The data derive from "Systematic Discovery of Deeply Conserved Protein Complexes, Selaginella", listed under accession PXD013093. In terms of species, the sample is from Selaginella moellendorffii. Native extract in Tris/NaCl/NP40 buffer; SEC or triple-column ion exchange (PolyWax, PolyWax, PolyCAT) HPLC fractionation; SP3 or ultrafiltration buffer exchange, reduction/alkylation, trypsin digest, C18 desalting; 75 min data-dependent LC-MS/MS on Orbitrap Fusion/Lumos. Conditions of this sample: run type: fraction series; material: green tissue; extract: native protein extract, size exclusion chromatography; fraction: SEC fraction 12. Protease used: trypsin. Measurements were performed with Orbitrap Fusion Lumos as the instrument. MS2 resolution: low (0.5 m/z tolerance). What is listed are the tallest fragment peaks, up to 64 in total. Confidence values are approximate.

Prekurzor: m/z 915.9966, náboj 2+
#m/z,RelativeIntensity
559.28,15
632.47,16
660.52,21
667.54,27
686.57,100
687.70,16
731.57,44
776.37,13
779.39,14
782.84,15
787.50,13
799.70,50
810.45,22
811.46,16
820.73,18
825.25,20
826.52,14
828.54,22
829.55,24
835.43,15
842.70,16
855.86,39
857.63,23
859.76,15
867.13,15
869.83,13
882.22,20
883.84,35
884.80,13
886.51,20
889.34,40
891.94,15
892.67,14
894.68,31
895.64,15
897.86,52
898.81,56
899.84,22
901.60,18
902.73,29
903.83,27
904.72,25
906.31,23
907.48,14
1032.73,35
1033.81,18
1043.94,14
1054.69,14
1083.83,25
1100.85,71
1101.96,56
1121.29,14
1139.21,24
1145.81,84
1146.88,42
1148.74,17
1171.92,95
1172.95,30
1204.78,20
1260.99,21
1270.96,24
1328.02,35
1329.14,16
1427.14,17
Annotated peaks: 686.57 -> y_6, 1171.92 -> y_11, 1145.81 -> b_11, 1100.85 -> y_10, 1101.96 -> y_10 M+1, 799.70 -> y_7, 731.57 -> b_7, 1146.88 -> b_11 M+1, 1032.73 -> b_10, 1328.02 -> y_13, 1172.95 -> y_11 M+1, 1083.83 -> y_10-NH3, 1270.96 -> y_12, 660.52 -> b_6, 1033.81 -> b_10 M+1, 901.60 -> b_9-H2O, 1427.14 -> y_14, 687.70 -> y_6 M+1, 632.47 -> a_6, 1329.14 -> y_13 M+1, 1043.94 -> y_9
Sequences that fit:
- WAM[Oxidation]VGVAGMLIPEVLTK (99%)
Formula: C84H139N19O22S2 | Calculated mass: 1829.9783 Da | Share of listed intensity explained: 47% | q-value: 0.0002 | Stretches of unproven order: W1-M3, M9-L10, P12-K17